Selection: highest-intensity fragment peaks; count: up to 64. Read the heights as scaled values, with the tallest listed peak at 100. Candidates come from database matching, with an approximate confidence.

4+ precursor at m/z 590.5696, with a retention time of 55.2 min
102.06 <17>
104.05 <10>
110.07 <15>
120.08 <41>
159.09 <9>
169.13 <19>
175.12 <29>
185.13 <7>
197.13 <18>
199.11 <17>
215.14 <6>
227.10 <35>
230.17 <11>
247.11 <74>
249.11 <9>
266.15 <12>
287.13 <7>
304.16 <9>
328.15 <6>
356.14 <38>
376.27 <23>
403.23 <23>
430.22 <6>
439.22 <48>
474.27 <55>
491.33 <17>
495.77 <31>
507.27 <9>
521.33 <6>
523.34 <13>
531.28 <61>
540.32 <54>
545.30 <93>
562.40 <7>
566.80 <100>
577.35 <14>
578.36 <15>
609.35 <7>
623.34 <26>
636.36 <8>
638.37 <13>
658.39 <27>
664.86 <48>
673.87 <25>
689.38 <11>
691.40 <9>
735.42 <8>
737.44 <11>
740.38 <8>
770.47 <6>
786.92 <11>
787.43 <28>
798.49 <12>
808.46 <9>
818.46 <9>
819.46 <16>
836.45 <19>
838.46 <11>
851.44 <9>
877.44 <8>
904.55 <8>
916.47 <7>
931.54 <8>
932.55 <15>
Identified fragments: y1 at 175.12 | y2 at 304.16 | y3 at 403.23 | y4 at 474.27 | y5 at 545.30 | y6 at 658.39 | y7 at 787.43 | y8 at 916.47 | y9^2 at 507.27 | b4 at 740.38 | b5 at 877.44 | b5^2 at 439.22 | b6^2 at 495.77 | b7^2 at 531.28 | b8^2 at 566.80 | b9^2 at 623.34 | b10^2 at 673.87 | b12^2 at 786.92 | b13^2 at 851.44 | y2-NH3 at 287.13 | b5-H2O^2 at 430.22 | b10-H2O^2 at 664.86 | int. IA at 185.13 | int. LT-H2O at 197.13 | int. TP at 199.11 | int. LT at 215.14 | int. PE at 227.10 | int. TPE at 328.15 | int. PEE at 356.14 | Imm-E at 102.06 | Imm-H at 110.07 | Imm-F at 120.08 | intact tag at 230.17
First choice: (tmt)-FDFTHIAALTPEEIAAVER
Estimated confidence: 0.99
Monoisotopic mass: 2358.2423 Da
Bond coverage: 15 of 18
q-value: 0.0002
Probable co-eluting peptide: (tmt)-GYLAGFPVVDFK(tmt) [z=3] - y1 at 376.27 | y2 at 523.34 | y3 at 638.37 | b5 at 691.40 | y4 at 737.44 | b6 at 838.46

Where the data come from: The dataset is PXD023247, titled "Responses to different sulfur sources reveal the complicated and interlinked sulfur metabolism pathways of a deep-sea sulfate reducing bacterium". Source organism: Oceanidesulfovibrio marinus. Sample conditions: run type: fraction series; strain: CS1; material: cells. Digestion protease: trypsin. Which instrument and fragmentation? Q Exactive Plus and HCD.